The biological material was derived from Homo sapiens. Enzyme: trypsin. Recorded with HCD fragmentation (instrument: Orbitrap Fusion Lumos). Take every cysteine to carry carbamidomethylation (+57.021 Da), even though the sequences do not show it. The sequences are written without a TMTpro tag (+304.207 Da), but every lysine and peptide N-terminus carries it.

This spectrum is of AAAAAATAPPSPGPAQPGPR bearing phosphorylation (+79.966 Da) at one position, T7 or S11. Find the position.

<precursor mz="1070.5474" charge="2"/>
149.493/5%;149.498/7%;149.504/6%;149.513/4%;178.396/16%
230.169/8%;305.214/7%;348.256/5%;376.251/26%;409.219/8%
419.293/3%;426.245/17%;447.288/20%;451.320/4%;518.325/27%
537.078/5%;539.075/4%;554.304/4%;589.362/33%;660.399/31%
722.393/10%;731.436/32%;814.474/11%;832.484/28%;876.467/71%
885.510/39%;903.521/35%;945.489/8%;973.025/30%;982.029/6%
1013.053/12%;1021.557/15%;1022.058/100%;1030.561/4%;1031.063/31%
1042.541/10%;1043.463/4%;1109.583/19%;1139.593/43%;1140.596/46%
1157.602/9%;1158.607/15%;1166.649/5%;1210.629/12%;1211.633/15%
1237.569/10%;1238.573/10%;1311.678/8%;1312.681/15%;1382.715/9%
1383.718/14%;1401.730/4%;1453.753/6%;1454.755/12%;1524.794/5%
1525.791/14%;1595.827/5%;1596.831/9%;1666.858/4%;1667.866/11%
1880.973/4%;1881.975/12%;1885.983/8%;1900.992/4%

Placement on S11 fits b(7) at 832.484, b(8) at 903.521 and y(12) at 1237.569; placement on T7 does not. The modification is assigned to S11: AAAAAATAPPS[Phospho]PGPAQPGPR.

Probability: 99%
Matched peaks:
305.214,tag ion
348.256,a(1)
376.251,b(1)
409.219,y(4)-NH3
419.293,a(2)
426.245,y(4)
447.288,b(2)
518.325,b(3)
554.304,y(5)
589.362,b(4)
660.399,b(5)
722.393,y(7)
731.436,b(6)
814.474,b(7)-H2O
832.484,b(7)
876.467,y(9)
885.510,b(8)-H2O
903.521,b(8)
945.489,y(10)-H3PO4
1021.557,p-H3PO4²⁺
1042.541,y(11)-H3PO4
1043.463,y(10)
1139.593,y(12)-H3PO4
1140.596,y(12)-H3PO4 isotope
1166.649,b(11)-H3PO4
1210.629,y(13)-H3PO4
1211.633,y(13)-H3PO4 isotope
1237.569,y(12)
1238.573,y(12) isotope
1311.678,y(14)-H3PO4
1382.715,y(15)-H3PO4
1383.718,y(15)-H3PO4 isotope
1453.753,y(16)-H3PO4
1524.794,y(17)-H3PO4
1595.827,y(18)-H3PO4
1596.831,y(18)-H3PO4 isotope
1666.858,y(19)-H3PO4